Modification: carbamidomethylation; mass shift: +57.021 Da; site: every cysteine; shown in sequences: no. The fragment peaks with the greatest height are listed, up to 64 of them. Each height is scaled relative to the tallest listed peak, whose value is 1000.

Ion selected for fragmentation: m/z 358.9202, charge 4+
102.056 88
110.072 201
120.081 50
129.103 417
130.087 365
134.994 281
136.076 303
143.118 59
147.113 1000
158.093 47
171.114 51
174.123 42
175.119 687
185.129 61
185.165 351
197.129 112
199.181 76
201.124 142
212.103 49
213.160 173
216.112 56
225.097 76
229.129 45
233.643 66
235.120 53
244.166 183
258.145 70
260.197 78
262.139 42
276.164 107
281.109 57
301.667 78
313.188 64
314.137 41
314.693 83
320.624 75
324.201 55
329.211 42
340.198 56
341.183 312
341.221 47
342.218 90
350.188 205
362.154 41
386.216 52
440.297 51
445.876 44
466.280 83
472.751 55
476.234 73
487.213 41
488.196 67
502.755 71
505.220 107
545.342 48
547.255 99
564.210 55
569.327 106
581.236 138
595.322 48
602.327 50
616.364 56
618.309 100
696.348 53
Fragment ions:
147.113 y1
466.280 y3
233.643 y3^2
595.322 y4
445.876 y10^3
235.120 b2
129.103 y1-H2O
130.087 y1-NH3
547.255 y8-H2O^2
102.056 E immonium
110.072 H immonium
136.076 Y immonium
Match: PHSHYDTEYRK [0.95]
Modified residues: none
Elemental formula: C63H89N19O20
Calculated monoisotopic mass: 1431.6531 Da
Mass error: -1.0 ppm
Backbone bonds with an ion: 5 of 10
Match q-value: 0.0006
Order not shown by the fragments: S3-T7, Y9-R10

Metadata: Source organism: Mus musculus. The sample: material: primary hepatocytes; genotype: liver-specific Cluh knockout. The digestion used trypsin. The spectra come from Q Exactive, and fragmentation was by HCD.